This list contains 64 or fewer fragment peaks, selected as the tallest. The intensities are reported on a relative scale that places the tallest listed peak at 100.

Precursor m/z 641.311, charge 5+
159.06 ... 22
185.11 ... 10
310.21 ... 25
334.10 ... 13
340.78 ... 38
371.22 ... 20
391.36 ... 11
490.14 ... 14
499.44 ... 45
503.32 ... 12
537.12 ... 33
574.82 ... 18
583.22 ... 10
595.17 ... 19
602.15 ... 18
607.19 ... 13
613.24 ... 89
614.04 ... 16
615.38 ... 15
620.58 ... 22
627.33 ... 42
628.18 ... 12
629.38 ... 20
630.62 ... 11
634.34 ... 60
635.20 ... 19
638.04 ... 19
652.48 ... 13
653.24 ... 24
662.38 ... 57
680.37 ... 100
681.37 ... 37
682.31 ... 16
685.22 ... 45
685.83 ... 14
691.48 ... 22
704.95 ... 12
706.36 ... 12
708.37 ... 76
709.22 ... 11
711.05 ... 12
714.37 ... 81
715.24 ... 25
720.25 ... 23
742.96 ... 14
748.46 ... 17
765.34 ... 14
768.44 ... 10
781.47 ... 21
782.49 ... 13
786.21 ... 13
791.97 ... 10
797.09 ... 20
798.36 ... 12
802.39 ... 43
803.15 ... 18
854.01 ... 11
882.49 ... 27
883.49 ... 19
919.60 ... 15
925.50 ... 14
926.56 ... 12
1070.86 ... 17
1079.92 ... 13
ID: STVKGADRASGDNVHIIDFSSYTTPGTDYK (confidence 99%)
PTMs: none
Calculated mass: 3201.5214 Da
Share of listed intensity explained: 37%
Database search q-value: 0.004
Protein's organism: Ruminiclostridium cellulolyticum
Order not fixed by the main ion series: S1-H15, I17-D18, F19-S21, G26-D28, Y29-K30
Fragment annotation:
310.21	y2
340.78	y6++
391.36	y7++
499.44	b15+++
537.12	b16+++
583.22	y5
613.24	b18+++
638.04	precursor-H2O^5
662.38	b19+++ or y6-H2O
680.37	y6
681.37	y6 isotope
748.46	b15++
781.47	y7
782.49	y7 isotope
882.49	y8
883.49	y8 isotope
1079.92	b21++

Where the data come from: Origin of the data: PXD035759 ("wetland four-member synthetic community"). Sample conditions: organism: Ruminiclostridium cellulolyticum + Desulfovibrio vulgaris + Methanospirillum hungatei + Methanosaeta concilii; strain: H10 + Hildenborough + JF-1 + GP6; material: cells (quad-culture cell pellet); medium: modified VM medium with 10 g/L cellulose. The peptides come from proteins digested with trypsin. Spectra from LTQ Orbitrap Elite, fragmentation method HCD. MS2 resolution: low (0.5 m/z tolerance).